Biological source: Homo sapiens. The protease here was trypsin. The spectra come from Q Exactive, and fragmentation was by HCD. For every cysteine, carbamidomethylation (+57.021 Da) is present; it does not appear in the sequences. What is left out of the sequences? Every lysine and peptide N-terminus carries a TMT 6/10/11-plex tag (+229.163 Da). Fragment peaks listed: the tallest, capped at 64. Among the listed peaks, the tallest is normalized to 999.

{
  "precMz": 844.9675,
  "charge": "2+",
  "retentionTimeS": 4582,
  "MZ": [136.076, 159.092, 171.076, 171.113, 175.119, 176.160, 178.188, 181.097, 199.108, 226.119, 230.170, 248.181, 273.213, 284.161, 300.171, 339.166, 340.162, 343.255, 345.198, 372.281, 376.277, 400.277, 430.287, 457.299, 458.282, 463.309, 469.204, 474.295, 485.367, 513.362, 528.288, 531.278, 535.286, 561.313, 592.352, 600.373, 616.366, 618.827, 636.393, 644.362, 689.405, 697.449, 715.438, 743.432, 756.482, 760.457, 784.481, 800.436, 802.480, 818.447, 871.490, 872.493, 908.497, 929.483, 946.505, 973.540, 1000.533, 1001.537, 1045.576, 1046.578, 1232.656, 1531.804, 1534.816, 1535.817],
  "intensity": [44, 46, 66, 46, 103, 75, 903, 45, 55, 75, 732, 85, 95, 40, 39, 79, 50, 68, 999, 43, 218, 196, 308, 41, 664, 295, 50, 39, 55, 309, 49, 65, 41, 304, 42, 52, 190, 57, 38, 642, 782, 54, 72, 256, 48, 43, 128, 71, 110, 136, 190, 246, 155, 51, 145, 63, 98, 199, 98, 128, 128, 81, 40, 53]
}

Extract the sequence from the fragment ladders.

The precursor sits at m/z 844.9675 with charge 2+, so the neutral mass is 1687.920 Da.

Here is the y series, read from the C-terminus and starting from water plus a proton (19.018):
y1 376.277: +357.259 = K(+229.16)
y2 463.309: +87.032 = S
y3 592.352: +129.043 = E
y4 689.405: +97.053 = P
y5 818.447: +129.042 = E
y6 946.505: +128.058 = Q
y7 1045.576: +99.071 = V
Step from the last y ion to MH+: 643.35 = a stretch of undetermined residues

The b ladder begins at 1.007 (a proton) and is read from the N-terminus:
b1 345.198: +344.191 = D with the terminal +229.16
b2 458.282: +113.084 = L/I
b3 644.362: +186.080 = W
b4 743.432: +99.070 = V
b5 871.490: +128.058 = Q
b6 1000.533: +129.043 = E

The sequence assigned to this spectrum is DIWVQEPESK, and its computed mass is 1687.919 Da. These steps cannot tell L from I.

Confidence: confident, 99%
Peak assignments: immonium W at 159.092, whole tag at 230.170, int(IW) at 300.171, b1 at 345.198, y1 at 376.277, a2 at 430.287, b2 at 458.282, y2 at 463.309, y3 at 592.352, a3 at 616.366, b3 at 644.362, y4 at 689.405, a4 at 715.438, b4 at 743.432, y5-H2O at 800.436, y5 at 818.447, b5 at 871.490, y6-NH3 at 929.483, y6 at 946.505, b6 at 1000.533, y7 at 1045.576, y7 iso1 at 1046.578